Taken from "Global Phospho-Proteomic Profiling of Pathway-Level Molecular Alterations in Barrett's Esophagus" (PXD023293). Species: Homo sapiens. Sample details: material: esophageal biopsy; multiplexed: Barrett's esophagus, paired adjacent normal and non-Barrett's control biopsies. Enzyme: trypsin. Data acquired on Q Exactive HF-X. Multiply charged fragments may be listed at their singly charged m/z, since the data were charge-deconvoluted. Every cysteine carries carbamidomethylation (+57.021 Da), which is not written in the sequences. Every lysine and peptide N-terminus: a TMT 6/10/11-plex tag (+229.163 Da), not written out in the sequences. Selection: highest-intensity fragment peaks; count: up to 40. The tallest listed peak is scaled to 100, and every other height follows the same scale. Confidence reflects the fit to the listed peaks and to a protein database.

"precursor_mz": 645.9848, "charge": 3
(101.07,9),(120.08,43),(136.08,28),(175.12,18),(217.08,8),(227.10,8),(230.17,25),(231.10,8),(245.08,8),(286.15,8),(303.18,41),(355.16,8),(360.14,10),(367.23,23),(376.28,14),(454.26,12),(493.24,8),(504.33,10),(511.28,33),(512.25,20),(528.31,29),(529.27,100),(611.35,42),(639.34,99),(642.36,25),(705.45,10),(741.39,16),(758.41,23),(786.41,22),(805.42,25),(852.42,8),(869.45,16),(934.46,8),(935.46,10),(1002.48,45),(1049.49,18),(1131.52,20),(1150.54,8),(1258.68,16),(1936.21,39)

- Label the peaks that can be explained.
  101.07 (Imm-Q) | 120.08 (Imm-F) | 136.08 (Imm-Y) | 175.12 (y1) | 217.08 (TD internal) | 227.10 (PE internal) | 230.17 (intact tag) | 245.08 (DE internal) | 286.15 (y2-NH3) | 303.18 (y2) | 355.16 (PEQ internal) | 367.23 (b1) | 454.26 (b2) | 511.28 (b3) | 512.25 (y4-NH3) | 529.27 (y4) | 611.35 (a4) | 639.34 (b4) | 642.36 (y5) | 758.41 (a5) | 786.41 (b5) | 805.42 (y6) | 869.45 (b6-H2O) | 934.46 (y7) | 1002.48 (b7) | 1049.49 (y8) | 1131.52 (b8) | 1150.54 (y9)

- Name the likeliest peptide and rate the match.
  HSGQFTDEYLPEQR
Probability correct: 0.99